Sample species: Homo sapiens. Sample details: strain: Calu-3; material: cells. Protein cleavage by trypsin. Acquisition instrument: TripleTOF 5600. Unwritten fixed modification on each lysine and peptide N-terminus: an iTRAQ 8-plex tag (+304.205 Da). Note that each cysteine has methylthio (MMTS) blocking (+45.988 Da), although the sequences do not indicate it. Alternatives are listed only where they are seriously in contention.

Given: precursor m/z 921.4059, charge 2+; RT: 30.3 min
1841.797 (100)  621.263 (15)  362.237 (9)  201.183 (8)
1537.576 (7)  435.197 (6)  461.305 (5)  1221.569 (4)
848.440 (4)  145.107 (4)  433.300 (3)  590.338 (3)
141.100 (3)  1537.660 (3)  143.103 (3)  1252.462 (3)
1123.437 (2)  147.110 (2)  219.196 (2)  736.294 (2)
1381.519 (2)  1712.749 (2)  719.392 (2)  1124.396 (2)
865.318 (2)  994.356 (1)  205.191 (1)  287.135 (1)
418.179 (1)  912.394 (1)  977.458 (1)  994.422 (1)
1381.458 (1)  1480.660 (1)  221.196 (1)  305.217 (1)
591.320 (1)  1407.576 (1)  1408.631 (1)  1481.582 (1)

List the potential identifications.
GVEEEEEDGEMRE
Match confidence: secure, 99%

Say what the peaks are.
435.197 -> y3, 621.263 -> y5, 736.294 -> y6, 1123.437 -> y9, 1252.462 -> y10, 1381.519 -> y11, 362.237 -> b1, 461.305 -> b2, 590.338 -> b3, 719.392 -> b4, 848.440 -> b5, 977.458 -> b6, 287.135 -> y2-NH3, 418.179 -> y3-NH3, 433.300 -> a2, 912.394 -> prec-H2O^2, 1841.797 -> prec

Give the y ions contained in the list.
y3, y5, y6, y9, y10 and y11.